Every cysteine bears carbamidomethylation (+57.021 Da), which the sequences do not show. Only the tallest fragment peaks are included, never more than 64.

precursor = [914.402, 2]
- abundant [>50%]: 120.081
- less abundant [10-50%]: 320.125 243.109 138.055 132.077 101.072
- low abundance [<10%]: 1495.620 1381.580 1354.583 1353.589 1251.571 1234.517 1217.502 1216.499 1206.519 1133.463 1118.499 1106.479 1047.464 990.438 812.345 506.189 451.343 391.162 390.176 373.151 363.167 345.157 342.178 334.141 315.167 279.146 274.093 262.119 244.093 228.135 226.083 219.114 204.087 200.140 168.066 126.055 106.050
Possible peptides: {"GDFADAGNRDNTFNQVS": "99%"}
Modified residues: none
Molecular formula: C75H110N24O30
Calculated mass: 1826.7820 Da
Share of listed intensity explained: 77%
Cleavages seen: 10 of 16
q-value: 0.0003
Precursor neutral mass: 1826.789 Da
Residues whose order the peaks leave open: G1-F3, G7-N11
Annotated peaks: 120.081: imm. F; 320.125: b3; 243.109: internal NQ; 101.072: imm. Q; 334.141: internal DFA; 1234.517: b12; 342.178: internal NQV; 1133.463: b11; 363.167: a4; 1495.620: b14; 391.162: b4; 1381.580: b13; 262.119: internal FN; 106.050: y1; 1206.519: a12; 1354.583: a13 isotope; 1251.571: y11; 228.135: internal QV; 315.167: y3-H2O; 200.140: internal QV-CO; 1217.502: b12-H2O isotope; 1216.499: b12-H2O; 373.151: b4-H2O; 812.345: b15 2+; 1353.589: a13; 506.189: b5; 219.114: internal FA; 244.093: internal DAG; 390.176: internal FNQ

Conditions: organism=Equus caballus. Recorded for this sample: material: synovial fluid; extract: ProteoMiner depleted. Protein cleavage by trypsin. Instrument used: Q Exactive.